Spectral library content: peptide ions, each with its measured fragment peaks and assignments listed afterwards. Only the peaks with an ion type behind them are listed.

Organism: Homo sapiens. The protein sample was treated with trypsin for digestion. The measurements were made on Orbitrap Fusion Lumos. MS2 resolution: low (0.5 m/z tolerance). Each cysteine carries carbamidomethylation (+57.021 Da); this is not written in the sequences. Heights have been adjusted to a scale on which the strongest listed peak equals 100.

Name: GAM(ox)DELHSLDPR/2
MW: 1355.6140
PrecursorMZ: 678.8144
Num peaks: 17
129.14 3 b2
175.17 9 y1
255.19 4 y2-NH3
258.12 2 b3-H2O
272.22 100 y2
500.26 2 y4
587.39 2 y5
633.27 2 b6
706.30 2 y6-H2O
724.39 3 y6
742.34 3 a7
770.36 4 b7
837.59 2 y7
857.40 2 b8
1067.48 3 b10-H2O
1085.55 15 b10
1086.54 7 b10 M+1
Posterior probability: 99%

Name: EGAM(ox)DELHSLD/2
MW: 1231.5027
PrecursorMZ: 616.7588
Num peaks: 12
134.15 33 y1
187.12 44 b2
240.22 27 b3-H2O
258.16 31 b3
387.14 99 b4-H2O
471.33 93 y4
584.47 64 y5
713.42 37 y6
810.47 28 y7-H2O
828.50 100 y7
829.57 51 y7 M+1
975.56 38 y8
Posterior probability: 99%